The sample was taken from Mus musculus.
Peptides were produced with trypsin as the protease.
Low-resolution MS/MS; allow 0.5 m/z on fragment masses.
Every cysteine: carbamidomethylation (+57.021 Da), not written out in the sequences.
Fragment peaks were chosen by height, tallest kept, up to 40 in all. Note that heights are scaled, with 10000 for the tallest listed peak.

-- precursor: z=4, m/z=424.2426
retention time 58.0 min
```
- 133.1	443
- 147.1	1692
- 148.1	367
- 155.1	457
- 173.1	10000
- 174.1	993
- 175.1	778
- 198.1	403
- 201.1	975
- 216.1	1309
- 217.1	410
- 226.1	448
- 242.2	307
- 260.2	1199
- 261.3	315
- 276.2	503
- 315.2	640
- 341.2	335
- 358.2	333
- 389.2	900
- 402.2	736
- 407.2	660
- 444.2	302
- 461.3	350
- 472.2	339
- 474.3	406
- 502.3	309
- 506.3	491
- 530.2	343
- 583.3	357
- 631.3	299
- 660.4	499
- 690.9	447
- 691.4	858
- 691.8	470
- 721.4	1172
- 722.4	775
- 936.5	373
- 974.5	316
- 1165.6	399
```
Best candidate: LSISKDNSKSQVFLK (prob. 0.99)
Modified residues: none
Monoisotopic mass: 1692.9410 Da
Share of listed intensity explained: 58%
Interpreted peaks:
m/z 147.1: y1
m/z 260.2: y2
m/z 407.2: y3
m/z 506.3: y4
m/z 721.4: y6
m/z 936.5: y8
m/z 1165.6: y10
m/z 583.3: y10++
m/z 690.9: y12++
m/z 201.1: b2
m/z 242.2: y2-H2O
m/z 389.2: y3-H2O
m/z 173.1: a2